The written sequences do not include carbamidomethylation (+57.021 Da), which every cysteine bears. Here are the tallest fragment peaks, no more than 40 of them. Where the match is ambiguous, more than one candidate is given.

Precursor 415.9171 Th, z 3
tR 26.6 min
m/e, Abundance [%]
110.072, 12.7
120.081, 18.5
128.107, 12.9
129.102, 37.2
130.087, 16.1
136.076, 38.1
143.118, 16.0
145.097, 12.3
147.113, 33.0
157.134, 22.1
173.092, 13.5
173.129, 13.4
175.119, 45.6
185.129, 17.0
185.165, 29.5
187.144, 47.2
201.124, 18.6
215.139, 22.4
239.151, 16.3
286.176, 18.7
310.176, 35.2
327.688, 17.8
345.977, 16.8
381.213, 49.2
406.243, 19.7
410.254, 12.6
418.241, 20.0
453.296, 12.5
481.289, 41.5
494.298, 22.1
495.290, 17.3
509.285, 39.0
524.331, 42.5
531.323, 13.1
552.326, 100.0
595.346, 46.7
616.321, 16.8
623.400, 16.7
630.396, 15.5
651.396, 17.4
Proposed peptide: VRPGAAVTIAYK - high
Cleavages seen: 8 of 11
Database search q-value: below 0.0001
Protein match: endopeptidase La (FRAAL6029, Q0RD21)
Location: 181-192
Residues whose order the peaks leave open: V1-G4
What each peak is: 552.326 -> b6, 381.213 -> y3, 187.144 -> int. TI-CO, 595.346 -> y5, 524.331 -> a6, 481.289 -> b5, 136.076 -> immonium Y, 129.102 -> y1-H2O, 310.176 -> y2, 147.113 -> y1, 215.139 -> int. TI, 494.298 -> y4, 157.134 -> int. IA-CO, 286.176 -> int. TIA, 201.124 -> int. VT, 120.081 -> b2-NH3^2, 651.396 -> b7, 185.129 -> int. IA, 623.400 -> a7, 239.151 -> b2-NH3, 130.087 -> y1-NH3, 173.129 -> int. VT-CO, 410.254 -> b4, 453.296 -> a5

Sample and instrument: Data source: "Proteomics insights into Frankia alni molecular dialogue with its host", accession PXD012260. Taxonomy: Frankia alni ACN14a. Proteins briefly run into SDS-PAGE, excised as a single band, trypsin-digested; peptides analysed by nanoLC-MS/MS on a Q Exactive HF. The sample: strain: ACN14a. Enzymatic digestion was performed using trypsin.